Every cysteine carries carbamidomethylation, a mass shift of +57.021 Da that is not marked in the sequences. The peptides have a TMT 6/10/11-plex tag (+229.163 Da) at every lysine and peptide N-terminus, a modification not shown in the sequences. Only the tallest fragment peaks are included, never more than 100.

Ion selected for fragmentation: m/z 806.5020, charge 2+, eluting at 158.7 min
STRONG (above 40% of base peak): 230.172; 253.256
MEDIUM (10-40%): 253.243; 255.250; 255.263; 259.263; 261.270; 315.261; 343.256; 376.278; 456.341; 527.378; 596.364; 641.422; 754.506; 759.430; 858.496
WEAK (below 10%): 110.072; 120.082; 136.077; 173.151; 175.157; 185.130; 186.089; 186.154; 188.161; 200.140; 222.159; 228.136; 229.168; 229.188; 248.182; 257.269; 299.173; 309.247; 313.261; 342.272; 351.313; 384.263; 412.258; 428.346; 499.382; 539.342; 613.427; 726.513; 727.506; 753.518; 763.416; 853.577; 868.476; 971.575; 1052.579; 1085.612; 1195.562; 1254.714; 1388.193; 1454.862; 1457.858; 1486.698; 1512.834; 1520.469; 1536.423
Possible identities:
* LLANIVYGYK (confidence 99%)
Elemental formula: C72[13C]8H128N14[15N]2O18
Calculated monoisotopic mass: 1610.9802 Da
Share of listed intensity explained: 49%
Backbone bonds with an ion: 9 of 9
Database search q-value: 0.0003
Protein match: Proteasome subunit beta (MGAL_10B088456, A0A8B6FB32)
Species: Mytilus galloprovincialis
Residues whose order the peaks leave open: none
Labelled peaks:
376.278,y1
539.342,y2
596.364,y3
759.430,y4
858.496,y5
971.575,y6
343.256,b1
456.341,b2
527.378,b3
641.422,b4
754.506,b5
853.577,b6
315.261,a1
428.346,a2
499.382,a3
613.427,a4
726.513,a5
299.173,internal LAN
412.258,internal LANI
136.077,imm(Y)
230.172,cleaved tag

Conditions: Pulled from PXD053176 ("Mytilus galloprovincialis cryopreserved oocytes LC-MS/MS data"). Sample from Mytilus galloprovincialis. Experimental condition: material: oocytes; multiplexed conditions: seawater control, DMSO 1.5 M, ethylene glycol 1.5 M, each cryoprotectant with flash freezing or monitored slow freezing; fraction: 8. Protease for the digest: trypsin. Tandem mass spectra were obtained on LTQ Orbitrap Elite.